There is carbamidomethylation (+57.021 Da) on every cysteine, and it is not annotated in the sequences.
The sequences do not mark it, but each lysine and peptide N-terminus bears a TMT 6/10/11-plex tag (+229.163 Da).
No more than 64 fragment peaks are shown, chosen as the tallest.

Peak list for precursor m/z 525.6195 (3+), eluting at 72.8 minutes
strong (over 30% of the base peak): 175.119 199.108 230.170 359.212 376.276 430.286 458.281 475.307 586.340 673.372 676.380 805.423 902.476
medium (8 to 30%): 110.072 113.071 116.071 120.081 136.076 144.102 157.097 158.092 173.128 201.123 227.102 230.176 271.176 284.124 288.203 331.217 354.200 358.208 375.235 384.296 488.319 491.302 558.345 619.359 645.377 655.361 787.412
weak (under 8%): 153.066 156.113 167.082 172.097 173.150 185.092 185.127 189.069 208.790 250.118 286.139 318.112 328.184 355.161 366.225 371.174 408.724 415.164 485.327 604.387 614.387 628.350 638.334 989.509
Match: EVQSPEGMISLR (very strong)
Precursor mass error: +1.9 ppm
Share of listed intensity explained: 75%
Backbone bonds with an ion: 11 of 11
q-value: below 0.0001
From protein: Nucleolar protein 6 (NOL6, Q9H6R4)
Position in protein: 808-819
Precursor neutral mass: 1573.837 Da
Stretches of unproven order: none
Assignments: b2 458.281 | b1 359.212 | b3 586.340 | y6 676.380 | y1 175.119 | tag ion 230.170 | y7 805.423 | b4 673.372 | a2 430.286 | internal PE-CO 199.108 | y8 902.476 | y4 488.319 | y7-H2O 787.412 | y3 375.235 | b4-H2O 655.361 | internal PE 227.102 | internal IS-CO 173.128 | a4 645.377 | a1 331.217 | a3 558.345 | internal IS 201.123 | y1-NH3 158.092 | internal PEG 284.124 | y3-NH3 358.208 | y5 619.359 | y2-NH3 271.176 | internal SP-CO 157.097 | y2 288.203 | internal SP 185.092 | internal PEGM 415.164 | y9 989.509 | internal EGM 318.112 | internal SP-H2O 167.082 | internal GM 189.069

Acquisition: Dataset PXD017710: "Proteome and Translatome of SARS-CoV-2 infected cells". Organism: Homo sapiens. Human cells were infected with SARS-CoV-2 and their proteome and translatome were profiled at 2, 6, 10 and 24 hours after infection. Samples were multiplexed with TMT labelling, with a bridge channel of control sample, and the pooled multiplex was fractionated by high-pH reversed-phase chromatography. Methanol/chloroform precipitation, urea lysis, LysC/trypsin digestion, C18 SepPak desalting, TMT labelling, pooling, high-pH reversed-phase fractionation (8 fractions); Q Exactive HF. Sample conditions: run type: fraction series; material: cells; fraction: 3. Protease for the digest: trypsin. Acquired on Q Exactive HF with HCD.